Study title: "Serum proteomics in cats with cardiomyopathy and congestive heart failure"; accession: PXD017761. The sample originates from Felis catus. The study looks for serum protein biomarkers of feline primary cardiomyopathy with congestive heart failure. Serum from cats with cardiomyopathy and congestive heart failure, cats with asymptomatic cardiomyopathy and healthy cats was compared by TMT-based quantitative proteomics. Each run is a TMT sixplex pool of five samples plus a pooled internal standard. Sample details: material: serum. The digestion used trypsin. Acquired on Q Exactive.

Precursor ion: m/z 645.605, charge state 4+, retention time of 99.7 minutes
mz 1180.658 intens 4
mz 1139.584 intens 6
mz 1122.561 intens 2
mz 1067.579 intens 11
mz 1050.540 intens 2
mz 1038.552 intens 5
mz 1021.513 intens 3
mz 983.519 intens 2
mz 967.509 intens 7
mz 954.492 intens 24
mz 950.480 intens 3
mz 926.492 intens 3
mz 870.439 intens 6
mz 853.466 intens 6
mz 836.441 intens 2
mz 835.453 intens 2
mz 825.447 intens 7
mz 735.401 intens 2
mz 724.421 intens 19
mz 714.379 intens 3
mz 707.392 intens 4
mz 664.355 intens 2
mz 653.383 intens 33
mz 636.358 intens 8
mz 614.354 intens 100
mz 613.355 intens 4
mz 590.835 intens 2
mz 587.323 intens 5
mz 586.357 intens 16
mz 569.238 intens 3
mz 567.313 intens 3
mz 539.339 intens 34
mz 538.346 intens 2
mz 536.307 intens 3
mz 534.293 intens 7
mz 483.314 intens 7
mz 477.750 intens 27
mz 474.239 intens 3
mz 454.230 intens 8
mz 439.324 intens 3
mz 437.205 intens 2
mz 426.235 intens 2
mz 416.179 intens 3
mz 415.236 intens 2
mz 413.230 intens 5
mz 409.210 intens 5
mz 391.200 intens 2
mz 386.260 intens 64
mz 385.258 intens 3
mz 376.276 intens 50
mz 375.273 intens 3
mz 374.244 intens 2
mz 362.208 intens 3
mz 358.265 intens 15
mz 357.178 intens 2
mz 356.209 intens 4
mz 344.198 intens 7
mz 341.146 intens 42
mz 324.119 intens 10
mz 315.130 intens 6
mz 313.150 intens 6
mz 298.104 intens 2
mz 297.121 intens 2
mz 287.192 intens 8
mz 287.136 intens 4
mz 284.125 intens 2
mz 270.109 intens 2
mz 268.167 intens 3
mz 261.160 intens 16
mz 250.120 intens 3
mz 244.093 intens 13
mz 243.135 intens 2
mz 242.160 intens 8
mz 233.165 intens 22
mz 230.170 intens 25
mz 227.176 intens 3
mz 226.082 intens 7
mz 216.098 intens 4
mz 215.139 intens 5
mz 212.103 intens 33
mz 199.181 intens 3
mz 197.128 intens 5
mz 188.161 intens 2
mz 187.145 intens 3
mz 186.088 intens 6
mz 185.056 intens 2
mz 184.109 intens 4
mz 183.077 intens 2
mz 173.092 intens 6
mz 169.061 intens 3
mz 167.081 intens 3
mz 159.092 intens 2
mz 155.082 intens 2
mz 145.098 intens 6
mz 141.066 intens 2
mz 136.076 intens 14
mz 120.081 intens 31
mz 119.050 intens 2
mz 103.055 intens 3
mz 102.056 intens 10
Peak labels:
ion	m/z
imm E	102.06
imm F	120.08
imm Y	136.08
int. TA-CO	145.10
int. TA-H2O	155.08
int. TA	173.09
int. PN-CO	184.11
int. AN	186.09
int. IT-CO	187.15
int. VP	197.13
int. LI-CO	199.18
int. PN	212.10
int. IT	215.14
int. NE-CO	216.10
int. NE-H2O	226.08
int. LI	227.18
cleaved tag	230.17
int. IF-CO	233.17
int. EL	243.14
int. NE	244.09
int. IF	261.16
int. TAN	287.14
b1	287.19
int. ANE-H2O	297.12
int. ANE	315.13
int. PNE	341.15
int. FIT-H2O	344.20
int. NEL	357.18
a2	358.27
int. FIT	362.21
int. LIF	374.24
y1	376.28
b2	386.26
int. TANE	416.18
int. PNEL	454.23
b3	483.31
y2	539.34
int. PNELI	567.31
int. PMPNE	569.24
a4	586.36
b4	614.35
y3-NH3	636.36
y3	653.38
y4-NH3	707.39
int. PNELIF	714.38
y4	724.42
b6	825.45
y5-H2O	835.45
y5-NH3	836.44
y5	853.47
y14-NH3 2+	926.49
y6-NH3	950.48
b7	954.49
y6	967.51
y7-NH3	1021.51
y7	1038.55
b8-NH3	1050.54
b8	1067.58
y8-NH3	1122.56
y8	1139.58
b9	1180.66
Peptide call: (tmt)-GVPMPNELIFITANEANYK(tmt) - firm
Mods: a TMT 6/10/11-plex tag on the N-terminus and a TMT 6/10/11-plex tag on K19
Formula: C112[13C]8H189N25[15N]2O33S
Intensity explained: 83%
Backbone bonds with an ion: 16 of 18
Protein: Alpha-2-macroglobulin (A2M, A0ABI7YCN6)
Location: 365-383
Organism: Felis catus
Measured neutral mass: 2578.391 Da